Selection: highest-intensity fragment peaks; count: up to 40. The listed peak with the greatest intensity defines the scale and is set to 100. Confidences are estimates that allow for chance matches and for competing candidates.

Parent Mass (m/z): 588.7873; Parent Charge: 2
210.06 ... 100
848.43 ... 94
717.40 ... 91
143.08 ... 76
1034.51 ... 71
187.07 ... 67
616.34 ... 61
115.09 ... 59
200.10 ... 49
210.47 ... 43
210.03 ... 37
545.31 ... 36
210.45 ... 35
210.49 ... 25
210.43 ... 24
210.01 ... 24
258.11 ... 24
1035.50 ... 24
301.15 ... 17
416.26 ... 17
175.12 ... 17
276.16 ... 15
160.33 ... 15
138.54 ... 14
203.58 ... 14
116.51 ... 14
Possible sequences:
* AAGEMTAEQLR 99%
Monoisotopic mass: 1175.5605 Da
Matched intensity: 62%
Cleavages seen: 8 of 10
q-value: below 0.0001
Stretches of unproven order: Q9-L10
Annotation:
210.06 ... 100 unknown
848.43 ... 94 y7
717.40 ... 91 y6
143.08 ... 76 b2
1034.51 ... 71 y9
187.07 ... 67 GE internal
616.34 ... 61 y5
115.09 ... 59 a2
200.10 ... 49 b3
210.47 ... 43 unknown
210.03 ... 37 unknown
545.31 ... 36 y4
210.45 ... 35 unknown
210.49 ... 25 unknown
210.43 ... 24 unknown
210.01 ... 24 unknown
258.11 ... 24 EQ internal
1035.50 ... 24 unknown
301.15 ... 17 unknown
416.26 ... 17 y3
175.12 ... 17 y1
276.16 ... 15 unknown
160.33 ... 15 unknown
138.54 ... 14 unknown
203.58 ... 14 unknown
116.51 ... 14 unknown

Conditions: The biological material was derived from Bacillus subtilis subsp. subtilis str. 168. Experimental condition: strain: 168. Digest: trypsin. Acquisition instrument: Q Exactive.